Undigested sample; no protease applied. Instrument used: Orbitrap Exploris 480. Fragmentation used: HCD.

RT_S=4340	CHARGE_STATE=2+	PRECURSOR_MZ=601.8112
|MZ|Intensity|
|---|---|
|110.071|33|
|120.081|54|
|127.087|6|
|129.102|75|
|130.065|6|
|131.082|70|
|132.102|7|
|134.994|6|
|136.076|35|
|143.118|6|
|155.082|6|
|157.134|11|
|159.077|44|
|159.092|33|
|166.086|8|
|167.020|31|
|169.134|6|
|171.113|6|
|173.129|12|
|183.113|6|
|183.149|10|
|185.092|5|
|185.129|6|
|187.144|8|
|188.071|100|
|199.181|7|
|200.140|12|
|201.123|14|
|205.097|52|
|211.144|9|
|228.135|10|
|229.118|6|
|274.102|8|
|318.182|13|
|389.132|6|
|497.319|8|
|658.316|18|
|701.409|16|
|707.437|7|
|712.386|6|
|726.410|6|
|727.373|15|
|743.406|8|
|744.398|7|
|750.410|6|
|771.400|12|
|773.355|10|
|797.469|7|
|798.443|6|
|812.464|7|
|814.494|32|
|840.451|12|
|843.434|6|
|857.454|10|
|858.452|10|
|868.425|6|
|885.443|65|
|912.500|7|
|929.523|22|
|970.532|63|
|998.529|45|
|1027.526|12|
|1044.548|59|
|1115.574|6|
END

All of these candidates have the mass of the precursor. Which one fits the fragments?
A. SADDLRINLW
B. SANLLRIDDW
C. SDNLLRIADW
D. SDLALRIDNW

A, sequence SADDLRINLW. Matched b and y ions: 13 for A, 5 for B, 4 for C and 3 for D.

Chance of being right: 99%
Fragment ions: 205.097 = y1; 318.182 = y2; 701.409 = y5; 814.494 = y6; 929.523 = y7; 1044.548 = y8; 159.077 = b2; 274.102 = b3; 389.132 = b4; 658.316 = b6; 771.400 = b7; 885.443 = b8; 998.529 = b9; 797.469 = y6-NH3; 912.500 = y7-NH3; 1027.526 = y8-NH3; 868.425 = b8-NH3; 131.082 = a2; 743.406 = a7; 857.454 = a8; 970.532 = a9; 200.140 = int IN-CO; 201.123 = int DL-CO; 228.135 = int IN; 229.118 = int DL; 497.319 = int LRIN; 159.092 = imm. W; 858.452 = a8 iso1